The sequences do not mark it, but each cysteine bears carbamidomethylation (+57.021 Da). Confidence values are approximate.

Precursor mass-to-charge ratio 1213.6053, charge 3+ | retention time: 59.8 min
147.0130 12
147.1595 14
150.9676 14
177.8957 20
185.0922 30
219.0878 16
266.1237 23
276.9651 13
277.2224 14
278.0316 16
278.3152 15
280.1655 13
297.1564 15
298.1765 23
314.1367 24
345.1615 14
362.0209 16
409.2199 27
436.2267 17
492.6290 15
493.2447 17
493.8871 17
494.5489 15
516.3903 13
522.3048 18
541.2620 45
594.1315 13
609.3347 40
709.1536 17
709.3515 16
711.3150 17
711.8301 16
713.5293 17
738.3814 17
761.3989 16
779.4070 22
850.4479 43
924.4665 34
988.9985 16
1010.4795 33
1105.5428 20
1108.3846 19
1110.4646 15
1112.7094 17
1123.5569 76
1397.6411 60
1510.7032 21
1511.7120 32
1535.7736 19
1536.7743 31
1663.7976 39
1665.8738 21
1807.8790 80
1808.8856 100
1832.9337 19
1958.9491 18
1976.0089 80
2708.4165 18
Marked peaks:
* 409.2199 = y3+ +FSR
* 522.3048 = y4+ +L
* 609.3347 = y5+ +S
* 738.3814 = y6+ +E
* 924.4665 = y7+ +W
* 1397.6411 = y11+
* 1510.7032 = y12+ +L
* 1807.8790 = y15+ +PSL
* 1976.0089 = y17+ +PA
* 266.1237 = b3+ +GHA
* 436.2267 = b5+ +LG
* 779.4070 = b8+ +ETL
* 850.4479 = b9+ +A
* 1010.4795 = b10+ +C
* 1123.5569 = b11+ +L
* 1535.7736 = b15+
* 1663.7976 = b16+ +Q
* 1958.9491 = y17-NH3+
* 761.3989 = b8-H2O+
* 1105.5428 = b11-H2O+
* 185.0922 = int PS
* 280.1655 = int LPS-H2O
* 297.1564 = int QPA
* 298.1765 = int LPS
* 314.1367 = int PSE
* 345.1615 = int LAC
* 541.2620 = int PSEVQ
* 1511.7120 = y12+ 13C
* 1536.7743 = b15+ 13C
* 1808.8856 = y15+ 13C
Top hit: GHALGETLACLPSEVQPAPSLLSQEEWESLFSR (prob. 0.99)
Modifications: only the fixed ones; Mass error: +6.0 ppm; Intensity explained: 70%; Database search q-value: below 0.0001; From protein: Fatty acid synthase (Fasn, P19096); Location: 1345-1377

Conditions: Sample origin: Mus musculus. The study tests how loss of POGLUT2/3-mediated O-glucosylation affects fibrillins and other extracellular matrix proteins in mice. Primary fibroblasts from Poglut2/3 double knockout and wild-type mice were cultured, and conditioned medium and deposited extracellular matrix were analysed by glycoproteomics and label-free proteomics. Cleavage enzyme: trypsin. The measurements used Q Exactive as the mass spectrometer and HCD for fragmentation.